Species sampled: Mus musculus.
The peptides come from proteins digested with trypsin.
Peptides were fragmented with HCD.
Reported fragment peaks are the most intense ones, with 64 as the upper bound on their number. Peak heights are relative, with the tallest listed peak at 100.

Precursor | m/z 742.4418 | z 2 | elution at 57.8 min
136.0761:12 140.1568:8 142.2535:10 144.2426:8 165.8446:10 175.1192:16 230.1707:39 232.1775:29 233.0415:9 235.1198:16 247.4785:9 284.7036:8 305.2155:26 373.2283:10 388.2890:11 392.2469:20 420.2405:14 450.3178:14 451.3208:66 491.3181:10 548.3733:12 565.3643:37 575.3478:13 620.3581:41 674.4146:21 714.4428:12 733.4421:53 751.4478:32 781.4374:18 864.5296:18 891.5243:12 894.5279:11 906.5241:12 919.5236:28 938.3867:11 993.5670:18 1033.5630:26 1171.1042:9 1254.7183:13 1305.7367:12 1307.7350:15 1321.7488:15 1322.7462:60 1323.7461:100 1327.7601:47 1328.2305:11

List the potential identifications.
[TMTpro]-SVELWNK[TMTpro]
Posterior probability: 99%

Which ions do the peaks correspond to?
[(305.22, "cleaved tag"), (392.25, "b1"), (451.32, "y1"), (491.32, "b2"), (565.36, "y2"), (620.36, "b3"), (733.44, "b4"), (751.45, "y3"), (864.53, "y4"), (891.52, "a5"), (919.52, "b5"), (993.57, "y5"), (1033.56, "b6")]